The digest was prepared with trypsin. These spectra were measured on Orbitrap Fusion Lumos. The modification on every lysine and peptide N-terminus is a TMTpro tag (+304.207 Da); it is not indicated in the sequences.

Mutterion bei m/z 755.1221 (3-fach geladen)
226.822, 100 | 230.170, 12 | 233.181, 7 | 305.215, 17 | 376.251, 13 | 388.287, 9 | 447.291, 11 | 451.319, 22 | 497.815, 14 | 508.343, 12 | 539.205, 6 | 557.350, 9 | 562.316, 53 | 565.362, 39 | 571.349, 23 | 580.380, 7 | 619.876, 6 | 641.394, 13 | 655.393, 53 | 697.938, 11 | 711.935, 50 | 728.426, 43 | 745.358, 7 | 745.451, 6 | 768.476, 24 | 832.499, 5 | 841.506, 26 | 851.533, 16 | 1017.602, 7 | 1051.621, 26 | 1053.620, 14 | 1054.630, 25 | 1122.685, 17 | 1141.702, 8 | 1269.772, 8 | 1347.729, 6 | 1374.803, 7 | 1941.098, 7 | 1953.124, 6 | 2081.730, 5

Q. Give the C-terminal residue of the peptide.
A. K = lysine.

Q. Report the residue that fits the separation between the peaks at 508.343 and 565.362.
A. The gap equals 57.019 and corresponds to glycine (G), which has a residue mass of 57.021.

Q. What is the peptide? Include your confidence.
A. AAN(+0.98)KFPAIIYGGK, high, 99%

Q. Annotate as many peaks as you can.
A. 562.316 b3 | 655.393 b7++ | 711.935 b8++ | 728.426 y4 | 565.362 y3 | 841.506 y5 | 768.476 b9++ | 571.349 b5++ | 451.319 y1 | 1122.685 y8 | 305.215 tag ion | 851.533 y10++ | 497.815 b4++ | 376.251 b1 | 508.343 y2 | 447.291 b2 | 1269.772 y9 | 1141.702 b5 | 580.380 int. KF | 619.876 b6++

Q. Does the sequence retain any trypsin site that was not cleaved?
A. The chain stayed uncut after K4, which makes 1.

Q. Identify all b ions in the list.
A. b1, b2, b3, b4, b5, b6, b7, b8 and b9.

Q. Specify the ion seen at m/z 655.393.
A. The peak at m/z 655.393 is b7++: the first 7 residues (AANKFPA), charge 2+.